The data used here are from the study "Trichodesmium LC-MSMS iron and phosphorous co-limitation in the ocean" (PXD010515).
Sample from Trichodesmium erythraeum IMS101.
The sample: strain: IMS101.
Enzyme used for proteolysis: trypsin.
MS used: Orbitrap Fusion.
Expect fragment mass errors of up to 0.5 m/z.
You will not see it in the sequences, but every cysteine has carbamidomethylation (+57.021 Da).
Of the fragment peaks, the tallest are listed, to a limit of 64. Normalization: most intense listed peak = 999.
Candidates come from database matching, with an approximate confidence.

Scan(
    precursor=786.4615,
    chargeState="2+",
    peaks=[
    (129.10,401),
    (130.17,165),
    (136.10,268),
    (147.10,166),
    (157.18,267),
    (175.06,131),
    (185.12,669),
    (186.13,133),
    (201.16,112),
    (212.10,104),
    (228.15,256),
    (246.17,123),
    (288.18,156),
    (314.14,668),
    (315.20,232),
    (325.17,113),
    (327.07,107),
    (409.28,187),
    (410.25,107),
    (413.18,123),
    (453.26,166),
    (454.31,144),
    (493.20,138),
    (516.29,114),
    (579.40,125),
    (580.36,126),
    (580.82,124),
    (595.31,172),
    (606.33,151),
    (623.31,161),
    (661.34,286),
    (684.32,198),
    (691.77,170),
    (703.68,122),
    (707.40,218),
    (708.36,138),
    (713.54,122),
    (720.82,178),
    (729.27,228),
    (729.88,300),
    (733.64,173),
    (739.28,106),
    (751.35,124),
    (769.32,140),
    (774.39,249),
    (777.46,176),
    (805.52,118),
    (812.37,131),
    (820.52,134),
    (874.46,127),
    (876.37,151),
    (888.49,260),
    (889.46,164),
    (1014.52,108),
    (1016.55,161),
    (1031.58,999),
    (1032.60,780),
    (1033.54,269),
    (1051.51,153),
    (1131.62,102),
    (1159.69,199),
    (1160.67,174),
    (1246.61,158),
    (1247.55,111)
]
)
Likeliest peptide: ALEVKPNLGAGIYVK, secure
Mods: none
Theoretical neutral mass: 1570.9083 Da
Error: +0.1 ppm
Backbone bonds with an ion: 10 of 14
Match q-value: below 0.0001
Organism: Trichodesmium erythraeum
Observed mass: 1570.908 Da
Order taken from the database: A1-L2, P6-N7, G9-A10, G11-I12
Fragment ions:
129.10 → y1-H2O
136.10 → Imm-Y
147.10 → y1
157.18 → a2
185.12 → b2
228.15 → y2-H2O
246.17 → y2
314.14 → b3
409.28 → y3
413.18 → b4
516.29 → y10++
579.40 → y5
580.36 → y11++
707.40 → y7
777.46 → precursor-H2O++
820.52 → y8
1014.52 → y10-NH3
1031.58 → y10
1032.60 → y10 13C
1159.69 → y11
1160.67 → y11 13C